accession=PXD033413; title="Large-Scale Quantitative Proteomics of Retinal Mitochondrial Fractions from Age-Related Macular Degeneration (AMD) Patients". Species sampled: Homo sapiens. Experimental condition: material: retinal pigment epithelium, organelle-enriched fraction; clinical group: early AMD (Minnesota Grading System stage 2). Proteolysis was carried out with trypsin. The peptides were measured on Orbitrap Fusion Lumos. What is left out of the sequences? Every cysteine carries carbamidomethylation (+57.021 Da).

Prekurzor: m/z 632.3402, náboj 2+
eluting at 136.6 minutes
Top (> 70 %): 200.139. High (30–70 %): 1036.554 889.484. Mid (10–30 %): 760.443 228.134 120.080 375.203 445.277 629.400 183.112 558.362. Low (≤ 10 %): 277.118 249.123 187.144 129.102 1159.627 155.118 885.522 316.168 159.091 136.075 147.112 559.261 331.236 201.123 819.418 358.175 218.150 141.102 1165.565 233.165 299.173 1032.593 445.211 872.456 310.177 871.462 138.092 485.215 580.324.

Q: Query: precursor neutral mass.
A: 1262.666 Da. Working: subtract the proton mass 1.00728 from the m/z, then multiply by 2.

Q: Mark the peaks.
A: y1+ +K (147.112); y2+ +A (218.150); y3+ +L (331.236); y4+ +N (445.277); y5+ +I (558.362); y6+ +A (629.400); y7+ +M (760.443); y8+ +E (889.484); y9+ +F (1036.554); b2+ +NL (228.134); b3+ +F (375.203); b7+ (819.418); y1-H2O+ (129.102); y2-NH3+ (201.123); y8-H2O+ (871.462); y8-NH3+ (872.456); b3-NH3+ (358.175); a2+ (200.139); internal FE-CO (249.123); internal FE (277.118); internal AIN (299.173); internal MAI (316.168); internal EMAI (445.211); immonium F (120.080)

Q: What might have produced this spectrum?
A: NLFEMAINLAK, probability 0.99

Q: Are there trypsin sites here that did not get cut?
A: Missed cleavages: none.

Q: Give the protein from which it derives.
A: Vacuolar protein sorting-associated protein 11 homolog (VPS11, Q9H270), residues 368 to 378.

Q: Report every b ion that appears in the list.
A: b2, b3 and b7.

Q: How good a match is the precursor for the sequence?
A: The theoretical m/z is 632.3419, which gives an error of -2.7 ppm.